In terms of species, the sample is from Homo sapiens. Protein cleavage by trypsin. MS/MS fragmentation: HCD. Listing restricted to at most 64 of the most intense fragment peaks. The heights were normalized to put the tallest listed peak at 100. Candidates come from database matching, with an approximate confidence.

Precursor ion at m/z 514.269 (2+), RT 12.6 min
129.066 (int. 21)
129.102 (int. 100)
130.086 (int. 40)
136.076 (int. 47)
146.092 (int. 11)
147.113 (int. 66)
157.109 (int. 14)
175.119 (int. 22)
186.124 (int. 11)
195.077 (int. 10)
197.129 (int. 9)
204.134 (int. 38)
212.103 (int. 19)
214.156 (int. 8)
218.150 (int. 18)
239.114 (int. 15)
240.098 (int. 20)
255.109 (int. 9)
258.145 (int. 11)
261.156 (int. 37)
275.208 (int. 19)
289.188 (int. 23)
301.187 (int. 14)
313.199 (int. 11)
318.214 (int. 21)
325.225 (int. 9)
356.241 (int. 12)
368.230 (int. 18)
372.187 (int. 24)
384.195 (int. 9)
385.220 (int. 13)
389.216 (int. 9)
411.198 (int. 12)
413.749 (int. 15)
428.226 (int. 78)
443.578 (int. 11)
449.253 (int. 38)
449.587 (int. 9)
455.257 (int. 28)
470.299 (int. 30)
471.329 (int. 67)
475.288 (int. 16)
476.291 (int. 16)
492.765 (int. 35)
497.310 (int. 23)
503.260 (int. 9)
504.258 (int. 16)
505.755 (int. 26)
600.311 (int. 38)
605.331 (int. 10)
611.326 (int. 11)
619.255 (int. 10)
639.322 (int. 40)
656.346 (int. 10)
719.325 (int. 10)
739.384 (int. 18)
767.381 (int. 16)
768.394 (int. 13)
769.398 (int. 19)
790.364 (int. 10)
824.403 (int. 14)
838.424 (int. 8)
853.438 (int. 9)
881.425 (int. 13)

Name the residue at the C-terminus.
K (lysine).

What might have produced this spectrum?
(carb)-IRDPNQGGK 0.99

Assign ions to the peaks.
129.102 = a1+, 130.086 = y1-NH3+, 147.113 = y1+, 186.124 = y2-H2O+, 204.134 = y2+, 212.103 = internal PN, 261.156 = y3+, 313.199 = b2+, 372.187 = y4-NH3+, 384.195 = b6++, 389.216 = y4+, 411.198 = b3-NH3+, 428.226 = b3+, 503.260 = y5+, 505.755 = precursor-NH3++, 600.311 = y6+, 611.326 = a5+, 639.322 = b5+, 739.384 = a6+, 767.381 = b6+, 824.403 = b7+, 881.425 = b8+

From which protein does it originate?
Eukaryotic translation initiation factor 4 gamma 3 (EIF4G3, O43432), residues 144 to 152; it is shared, with other genes numbering 1.